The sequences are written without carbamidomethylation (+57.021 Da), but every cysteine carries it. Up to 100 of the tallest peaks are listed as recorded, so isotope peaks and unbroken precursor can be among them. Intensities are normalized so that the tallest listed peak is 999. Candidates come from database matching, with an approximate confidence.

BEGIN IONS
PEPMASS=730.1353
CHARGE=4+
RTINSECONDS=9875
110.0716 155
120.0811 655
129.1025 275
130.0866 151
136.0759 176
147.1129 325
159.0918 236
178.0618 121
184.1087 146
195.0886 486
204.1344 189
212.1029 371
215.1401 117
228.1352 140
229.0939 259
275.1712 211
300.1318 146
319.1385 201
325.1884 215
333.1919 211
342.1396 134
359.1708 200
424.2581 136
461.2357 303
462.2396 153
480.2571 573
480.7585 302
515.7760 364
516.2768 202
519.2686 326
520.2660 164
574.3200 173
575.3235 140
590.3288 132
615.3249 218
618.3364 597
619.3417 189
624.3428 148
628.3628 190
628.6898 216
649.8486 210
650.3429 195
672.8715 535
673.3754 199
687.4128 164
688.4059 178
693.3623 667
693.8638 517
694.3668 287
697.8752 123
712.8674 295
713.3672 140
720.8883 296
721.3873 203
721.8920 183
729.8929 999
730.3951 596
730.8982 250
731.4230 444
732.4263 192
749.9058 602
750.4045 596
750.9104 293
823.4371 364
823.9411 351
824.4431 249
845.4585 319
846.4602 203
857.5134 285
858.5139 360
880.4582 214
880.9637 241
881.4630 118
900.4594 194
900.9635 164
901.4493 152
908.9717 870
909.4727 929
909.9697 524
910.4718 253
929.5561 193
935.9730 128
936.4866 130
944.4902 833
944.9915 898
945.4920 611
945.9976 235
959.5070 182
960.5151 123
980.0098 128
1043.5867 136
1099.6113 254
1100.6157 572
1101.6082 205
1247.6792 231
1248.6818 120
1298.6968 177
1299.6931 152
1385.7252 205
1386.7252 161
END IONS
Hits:
1. GHPNIVINNAAGNFISPTERLSPNAWK (confidence 0.99)
Elemental formula: C130H201N39O38; Monoisotopic mass: 2916.4995 Da; Bond coverage: 15 of 26; Protein match: 2,4-dienoyl-CoA reductase [(3E)-enoyl-CoA-producing], mitochondrial (DECR1, Q16698); Observed mass: 2916.512 Da
Peak labels: 147.11 y1 +K; 333.19 y2 +W; 615.32 y5 +PNA; 1298.70 y11; 649.85 y11++; 1385.73 y12 +S; 693.36 y12++; 749.91 y13++ +I; 823.44 y14++ +F; 880.46 y15++ +N; 908.97 y16++ +G; 944.49 y17++ +A; 980.01 y18++ +A; 195.09 b2 +GH; 519.27 b5 +PNI; 618.34 b6 +V; 845.46 b8 +IN; 959.51 b9 +N; 480.26 b9++; 515.78 b10++ +A; 129.10 y1-H2O; 130.09 y1-NH3; 935.97 y17-NH3++; 1247.68 y23-H2O++; 900.46 b18-H2O++; 184.11 PN-CO internal; 212.10 PN internal; 228.14 NI internal; 229.09 NN internal; 300.13 NNA internal; 319.14 GNF internal; 325.19 PNI internal; 424.26 PNIV internal; 110.07 H immonium; 120.08 F immonium; 159.09 W immonium; 480.76 b9++ 13C; 516.28 b10++ 13C; 619.34 b6 13C; 693.86 y12++ 13C; 694.37 y12++ 13C2; 750.40 y13++ 13C; 750.91 y13++ 13C2; 823.94 y14++ 13C; 824.44 y14++ 13C2; 846.46 b8 13C; 880.96 y15++ 13C; 881.46 y15++ 13C2; 900.96 b18-H2O++ 13C; 909.47 y16++ 13C; 909.97 y16++ 13C2; 910.47 y16++ 13C3; 944.99 y17++ 13C; 945.49 y17++ 13C2; 946.00 y17++ 13C3; 960.52 b9 13C; 1299.69 y11 13C; 1386.73 y12 13C

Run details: Organism: Homo sapiens. Conditions of this sample: method: Q Exactive, LC-MS/MS. The experiment used HCD for fragmentation.